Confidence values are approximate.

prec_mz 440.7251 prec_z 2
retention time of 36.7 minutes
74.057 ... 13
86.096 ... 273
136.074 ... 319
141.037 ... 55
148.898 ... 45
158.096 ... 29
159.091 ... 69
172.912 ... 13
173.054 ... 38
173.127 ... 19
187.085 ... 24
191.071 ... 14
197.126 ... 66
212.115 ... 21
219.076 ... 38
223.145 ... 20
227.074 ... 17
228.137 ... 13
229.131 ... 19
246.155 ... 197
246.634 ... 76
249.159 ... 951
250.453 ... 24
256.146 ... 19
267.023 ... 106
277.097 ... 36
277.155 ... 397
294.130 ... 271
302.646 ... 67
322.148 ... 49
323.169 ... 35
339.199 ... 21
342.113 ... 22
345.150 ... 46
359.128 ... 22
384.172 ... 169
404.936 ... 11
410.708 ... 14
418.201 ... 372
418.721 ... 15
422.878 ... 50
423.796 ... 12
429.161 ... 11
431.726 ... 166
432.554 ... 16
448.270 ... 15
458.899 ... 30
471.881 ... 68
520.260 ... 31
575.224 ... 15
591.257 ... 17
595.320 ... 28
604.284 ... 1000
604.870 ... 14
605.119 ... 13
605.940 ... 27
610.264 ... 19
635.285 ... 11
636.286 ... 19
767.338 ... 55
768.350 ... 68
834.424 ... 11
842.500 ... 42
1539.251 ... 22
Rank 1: IYWGDAR
Confidence: probable
PTMs: none | Molecular formula: C41H57N11O11 | Mass error: +13.3 ppm | Bond coverage: 5 of 6 | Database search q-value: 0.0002 | Order taken from the database: A6-R7
Identified fragments: L/I immonium = 86.096, Y immonium = 136.074, W immonium = 159.091, internal GD = 173.054, y2-NH3 = 229.131, y2 = 246.155, a2 = 249.159, b2 = 277.155, y5-NH3(2+) = 294.130, y5(2+) = 302.646, y6(2+) = 384.172, y4 = 418.201, b4 = 520.260, y5 = 604.284, b5 = 635.285, y6 = 767.338

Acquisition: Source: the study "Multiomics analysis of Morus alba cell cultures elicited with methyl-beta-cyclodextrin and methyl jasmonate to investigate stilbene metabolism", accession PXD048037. The sample originates from Morus alba. Conditions of this sample: material: suspension culture cells; extract: total protein, phenol extraction, tryptic digest; time: 72 h. Protein digestion was performed with trypsin. Instrument = 6550 iFunnel Q-TOF LC/MS; fragmentation = CID.